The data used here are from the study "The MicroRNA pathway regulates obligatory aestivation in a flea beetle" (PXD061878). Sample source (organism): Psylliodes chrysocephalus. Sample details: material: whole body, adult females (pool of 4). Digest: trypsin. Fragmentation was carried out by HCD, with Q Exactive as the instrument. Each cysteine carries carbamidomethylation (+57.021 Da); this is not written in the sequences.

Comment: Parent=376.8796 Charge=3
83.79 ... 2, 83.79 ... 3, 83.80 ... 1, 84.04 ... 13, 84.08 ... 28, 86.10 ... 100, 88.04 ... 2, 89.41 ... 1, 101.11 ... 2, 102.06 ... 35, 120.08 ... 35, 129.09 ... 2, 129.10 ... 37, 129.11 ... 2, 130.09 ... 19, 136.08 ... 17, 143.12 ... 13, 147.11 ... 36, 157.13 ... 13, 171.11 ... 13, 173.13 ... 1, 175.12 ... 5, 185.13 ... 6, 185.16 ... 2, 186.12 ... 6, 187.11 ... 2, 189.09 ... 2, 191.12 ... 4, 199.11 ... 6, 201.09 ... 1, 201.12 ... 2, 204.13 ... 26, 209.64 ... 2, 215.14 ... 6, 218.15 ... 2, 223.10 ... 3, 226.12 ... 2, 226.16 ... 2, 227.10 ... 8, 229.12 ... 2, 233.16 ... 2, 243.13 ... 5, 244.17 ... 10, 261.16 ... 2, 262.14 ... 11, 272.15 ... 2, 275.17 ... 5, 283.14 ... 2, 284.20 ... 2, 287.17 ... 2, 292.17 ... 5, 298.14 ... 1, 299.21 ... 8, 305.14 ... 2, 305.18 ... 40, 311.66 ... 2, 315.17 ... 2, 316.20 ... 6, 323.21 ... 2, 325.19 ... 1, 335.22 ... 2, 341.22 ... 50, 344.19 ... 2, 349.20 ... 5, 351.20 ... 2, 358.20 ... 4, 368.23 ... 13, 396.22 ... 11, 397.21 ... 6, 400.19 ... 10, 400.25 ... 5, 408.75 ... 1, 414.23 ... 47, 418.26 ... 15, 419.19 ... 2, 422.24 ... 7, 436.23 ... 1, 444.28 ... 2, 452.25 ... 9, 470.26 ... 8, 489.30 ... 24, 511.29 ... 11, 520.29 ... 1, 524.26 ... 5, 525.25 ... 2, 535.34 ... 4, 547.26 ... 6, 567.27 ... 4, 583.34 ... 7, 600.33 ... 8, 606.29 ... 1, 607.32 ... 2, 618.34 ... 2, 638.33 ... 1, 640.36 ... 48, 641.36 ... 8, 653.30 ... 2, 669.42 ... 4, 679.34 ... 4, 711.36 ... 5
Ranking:
  KGLDPEALTGK, almost certain
Calculated monoisotopic mass: 1127.6186 Da | Precursor error: -1.5 ppm | Species: Psylliodes chrysocephalus | Order not shown by the fragments: K1-G2
Annotated peaks: imm. E-H2O = 84.04; imm. K-NH3 = 84.08; imm. L/I = 86.10; imm. D = 88.04; a1 = 101.11; imm. E = 102.06; y1-H2O = 129.10; y1-NH3 = 130.09; int(GL-CO) = 143.12; y1 = 147.11; int(AL-CO) = 157.13; int(GL) = 171.11; int(AL) = 185.13; b2 = 186.12; y2-NH3 = 187.11; b4-NH3²⁺ = 199.11; int(EA) = 201.09; y4-NH3²⁺ = 201.12; y2 = 204.13; y4²⁺ = 209.64; int(LT) = 215.14; int(PE) = 227.10; int(LD) = 229.12; y3-H2O = 287.17; int(PEA) = 298.14; b3 = 299.21; y3 = 305.18; b6-H2O²⁺ = 311.66; y7-H2O²⁺ = 349.20; y7²⁺ = 358.20; b4-H2O = 396.22; b4-NH3 = 397.21; y4-H2O = 400.25; b4 = 414.23; y4 = 418.26; y5 = 489.30; b5 = 511.29; y6-H2O = 600.33; y6 = 618.34; b7 = 711.36